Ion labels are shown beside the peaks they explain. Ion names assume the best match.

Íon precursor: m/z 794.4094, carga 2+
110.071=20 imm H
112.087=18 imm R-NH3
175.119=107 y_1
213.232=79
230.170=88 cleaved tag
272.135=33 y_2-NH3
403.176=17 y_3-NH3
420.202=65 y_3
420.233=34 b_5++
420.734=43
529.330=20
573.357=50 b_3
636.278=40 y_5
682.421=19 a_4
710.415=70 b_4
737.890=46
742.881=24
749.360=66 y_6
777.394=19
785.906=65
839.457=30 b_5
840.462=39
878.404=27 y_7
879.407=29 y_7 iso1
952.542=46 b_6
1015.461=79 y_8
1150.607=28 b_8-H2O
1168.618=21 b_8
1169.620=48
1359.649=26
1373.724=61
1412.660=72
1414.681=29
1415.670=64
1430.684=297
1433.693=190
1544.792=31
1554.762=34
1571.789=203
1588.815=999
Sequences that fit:
1. NTK[TMT6plex]HEISEMNR | 99%
Mods: a TMT 6/10/11-plex tag on K3 | Calculated monoisotopic mass: 1586.8038 Da | Precursor error: +0.3 ppm | Matched intensity: 27% | Source protein: Keratin, type II cytoskeletal 5 (KRT5, P13647) | Protein positions: 381-391 | Species: Homo sapiens | Order not fixed by the main ion series: N1-K3, S7-E8, M9-N10

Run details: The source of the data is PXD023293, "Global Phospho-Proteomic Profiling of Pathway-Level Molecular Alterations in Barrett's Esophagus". The material is from Homo sapiens. Sample conditions: material: esophageal biopsy; multiplexed: Barrett's esophagus, paired adjacent normal and non-Barrett's control biopsies. The protein sample was treated with trypsin for digestion. The spectra were recorded on Q Exactive HF-X. Where isotope peaks gave a fragment's charge, it was converted to its singly charged m/z.